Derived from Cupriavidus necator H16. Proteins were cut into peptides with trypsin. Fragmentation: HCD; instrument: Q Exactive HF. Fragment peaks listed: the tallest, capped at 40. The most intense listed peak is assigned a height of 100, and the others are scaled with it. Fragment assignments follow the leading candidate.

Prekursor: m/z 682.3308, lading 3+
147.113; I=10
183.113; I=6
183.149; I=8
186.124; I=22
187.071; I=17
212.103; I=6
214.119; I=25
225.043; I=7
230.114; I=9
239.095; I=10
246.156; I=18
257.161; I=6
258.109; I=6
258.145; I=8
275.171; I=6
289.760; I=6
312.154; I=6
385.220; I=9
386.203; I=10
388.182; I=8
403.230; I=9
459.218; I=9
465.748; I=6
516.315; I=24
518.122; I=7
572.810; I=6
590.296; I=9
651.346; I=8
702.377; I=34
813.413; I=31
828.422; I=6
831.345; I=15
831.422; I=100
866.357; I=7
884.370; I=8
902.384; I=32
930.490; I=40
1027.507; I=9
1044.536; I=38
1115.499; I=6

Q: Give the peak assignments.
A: 147.113 -> y1 +K, 275.171 -> y2 +Q, 403.230 -> y3 +Q, 516.315 -> y4 +I, 702.377 -> y6 +GE, 831.422 -> y7 +Q(+0.98), 930.490 -> y8 +V, 465.748 -> y8(2+), 1044.536 -> y9 +N, 388.182 -> b4, 459.218 -> b5 +A, 831.345 -> b9, 902.384 -> b10 +A, 1115.499 -> b12 +VN, 257.161 -> y2-18, 258.145 -> y2-17, 385.220 -> y3-18, 386.203 -> y3-17, 813.413 -> y7-18, 1027.507 -> y9-17, 884.370 -> b10-18, 186.124 -> internal-VN-28, 187.071 -> internal-GE, 212.103 -> internal-TQ-18, 214.119 -> internal-VN, 230.114 -> internal-TQ, 258.109 -> internal-AGE

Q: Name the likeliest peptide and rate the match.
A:
  ASTQAGEEGAVNVQ(+0.98)GEIQQK 0.99

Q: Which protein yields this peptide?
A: Fructose-1,6-bisphosphatase class 1 3 (fbp3, P19912), residues 57 to 76.